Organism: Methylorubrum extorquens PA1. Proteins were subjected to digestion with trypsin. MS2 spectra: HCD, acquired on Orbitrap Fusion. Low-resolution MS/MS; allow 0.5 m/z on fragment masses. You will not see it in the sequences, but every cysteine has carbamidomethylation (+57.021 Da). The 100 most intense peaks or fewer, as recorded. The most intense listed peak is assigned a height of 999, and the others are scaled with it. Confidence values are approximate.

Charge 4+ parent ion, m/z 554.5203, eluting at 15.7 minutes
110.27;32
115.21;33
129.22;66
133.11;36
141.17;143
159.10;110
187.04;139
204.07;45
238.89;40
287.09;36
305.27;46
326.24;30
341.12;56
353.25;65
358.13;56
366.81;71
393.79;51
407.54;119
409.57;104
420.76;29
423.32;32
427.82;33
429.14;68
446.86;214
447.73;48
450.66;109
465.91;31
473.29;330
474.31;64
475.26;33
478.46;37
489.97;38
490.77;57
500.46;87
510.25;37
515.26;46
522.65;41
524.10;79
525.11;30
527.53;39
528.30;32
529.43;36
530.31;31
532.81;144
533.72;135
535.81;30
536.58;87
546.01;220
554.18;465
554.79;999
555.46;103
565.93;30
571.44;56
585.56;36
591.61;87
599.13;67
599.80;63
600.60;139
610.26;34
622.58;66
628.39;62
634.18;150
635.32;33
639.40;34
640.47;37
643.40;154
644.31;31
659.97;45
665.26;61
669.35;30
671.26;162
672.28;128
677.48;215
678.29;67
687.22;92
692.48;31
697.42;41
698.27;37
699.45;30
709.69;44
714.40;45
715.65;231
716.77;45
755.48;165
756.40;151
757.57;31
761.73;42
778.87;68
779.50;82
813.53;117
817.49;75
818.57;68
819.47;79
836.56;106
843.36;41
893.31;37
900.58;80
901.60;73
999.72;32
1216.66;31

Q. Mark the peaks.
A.
| m/z | ion |
|---|---|
| 204.07 | y2 +GK |
| 305.27 | y3 +T |
| 473.29 | y5 +PA |
| 813.53 | y8 +PKD |
| 407.54 | y8++ |
| 900.58 | y9 +S |
| 999.72 | y10 +V |
| 535.81 | y11++ +A |
| 643.40 | y14++ +SGA |
| 687.22 | y15++ +S |
| 634.18 | y19+++ |
| 677.48 | y20+++ +E |
| 715.65 | y21+++ +D |
| 187.04 | b2 +AD |
| 843.36 | b7 |
| 465.91 | b8++ +S |
| 1216.66 | b12 |
| 129.22 | y1-H2O |
| 697.42 | b6-H2O |
| 159.10 | a2 |
| 500.46 | y10++ or b9-H2O++ |
| 591.61 | y18+++ or y13-NH3++ |
| 474.31 | y5 13C |

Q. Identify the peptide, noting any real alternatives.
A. ADEQRDQSSGAAVSPKDPATGK (very strong, 99%)

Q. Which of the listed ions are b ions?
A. b2, b7, b8 and b12.